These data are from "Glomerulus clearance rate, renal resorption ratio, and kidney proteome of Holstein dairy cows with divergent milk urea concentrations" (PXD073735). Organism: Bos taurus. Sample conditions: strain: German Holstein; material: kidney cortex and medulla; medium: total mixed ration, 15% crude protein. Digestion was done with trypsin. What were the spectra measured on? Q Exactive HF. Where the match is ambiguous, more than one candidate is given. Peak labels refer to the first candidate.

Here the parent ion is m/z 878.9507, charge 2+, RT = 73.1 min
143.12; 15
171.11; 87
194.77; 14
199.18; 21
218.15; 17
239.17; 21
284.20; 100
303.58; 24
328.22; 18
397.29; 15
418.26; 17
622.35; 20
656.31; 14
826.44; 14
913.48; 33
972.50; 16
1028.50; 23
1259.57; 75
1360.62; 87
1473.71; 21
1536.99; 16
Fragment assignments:
218.15,y2
418.26,y4
622.35,y6
826.44,y8
913.48,y9
1028.50,y10
1259.57,y12
1360.62,y13
1473.71,y14
171.11,b2
284.20,b3
397.29,b4
143.12,a2
328.22,int. LIT
Peptide matches:
1) AVLITGC(pam)DSGFGFSLAK	99%
Elemental formula: C79H125N19O24S
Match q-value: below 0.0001
Source protein: D-beta-hydroxybutyrate dehydrogenase, mitochondrial (BDH1, Q02337)
Neutral mass: 1755.887 Da